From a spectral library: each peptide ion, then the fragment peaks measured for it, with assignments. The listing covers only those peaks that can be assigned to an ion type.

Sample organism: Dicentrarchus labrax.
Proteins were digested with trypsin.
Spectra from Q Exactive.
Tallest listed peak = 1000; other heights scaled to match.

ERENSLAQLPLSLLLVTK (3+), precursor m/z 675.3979
    {983.649, 1000} (y9)
    {928.447, 980} (b8)
    {773.513, 365} (y7)
    {729.354, 323} (b6)
    {800.388, 317} (b7)
    {1041.532, 282} (b9)
    {1013.537, 277} (a9)
    {616.268, 272} (b5)
    {183.149, 256} (int. LP-CO)
    {886.595, 229} (y8)
    {211.144, 228} (int. LP)
    {200.103, 223} (int. AQ)
    {637.428, 203} (int. PLSLLL)
    {900.453, 175} (a8)
    {248.160, 167} (y2)
    {492.327, 164} (y9^2)
    {147.113, 152} (y1)
    {711.345, 152} (b6-H2O)
    {173.128, 148} (int. SL-CO)
    {411.260, 143} (int. LPLS)
    {298.176, 141} (int. PLS)
    {524.343, 134} (int. PLSLL)
    {201.123, 123} (int. SL)
    {573.396, 117} (y5)
    {598.256, 102} (b5-H2O)
    {280.164, 97} (int. PLS-H2O)
    {460.313, 90} (y4)
    {347.228, 89} (y3)
    {314.208, 87} (int. LSL)
Estimated confidence: 0.99

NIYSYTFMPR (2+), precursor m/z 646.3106
    {200.139, 1000} (a2)
    {1064.487, 455} (y8)
    {136.076, 306} (imm(Y))
    {901.423, 288} (y7)
    {228.134, 219} (b2)
    {651.328, 148} (y5)
    {120.081, 124} (imm(F))
    {814.391, 123} (y6)
    {158.092, 102} (y1-NH3)
    {272.172, 98} (y2)
    {550.280, 92} (y4)
    {255.145, 81} (y2-NH3)
    {391.197, 55} (b3)
    {403.212, 53} (y3)
    {175.119, 52} (y1)
    {223.108, 36} (int. YS-CO)
    {251.102, 29} (int. YS)
Estimated confidence: 0.99

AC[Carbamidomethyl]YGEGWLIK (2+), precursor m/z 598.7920
    {86.097, 1000} (imm(L/I))
    {232.075, 619} (b2)
    {136.076, 553} (imm(Y))
    {802.444, 395} (y7)
    {129.102, 364} (y1-H2O)
    {965.508, 333} (y8)
    {204.080, 294} (a2)
    {147.113, 289} (y1)
    {84.081, 214} (imm(K-NH3))
    {260.197, 168} (y2)
    {616.381, 152} (y5)
    {130.086, 144} (y1-NH3)
    {373.280, 144} (y3)
    {357.192, 101} (int. GWL)
    {133.043, 92} (imm(C(cam)))
    {159.092, 86} (imm(W))
    {102.055, 79} (imm(E))
    {244.108, 71} (int. GW)
    {745.421, 71} (y6)
    {242.186, 68} (y2-H2O)
    {84.045, 64} (imm(E-H2O))
    {430.171, 57} (int. GEGW)
Estimated confidence: 0.99

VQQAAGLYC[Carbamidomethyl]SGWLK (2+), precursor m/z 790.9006
    {228.134, 1000} (b2)
    {485.283, 767} (y4-H2O)
    {129.102, 681} (y1-H2O)
    {136.076, 673} (imm(Y))
    {1083.526, 665} (y9)
    {147.113, 663} (y1)
    {1154.569, 637} (y10)
    {913.421, 591} (y7)
    {211.108, 501} (b2-NH3)
    {356.193, 449} (b3)
    {130.086, 420} (y1-NH3)
    {750.359, 406} (y6)
    {503.298, 353} (y4)
    {1225.600, 330} (y11)
    {159.092, 265} (imm(W))
    {133.043, 252} (imm(C(cam)))
    {1026.505, 249} (y8)
    {1353.663, 245} (y12)
Estimated confidence: 0.99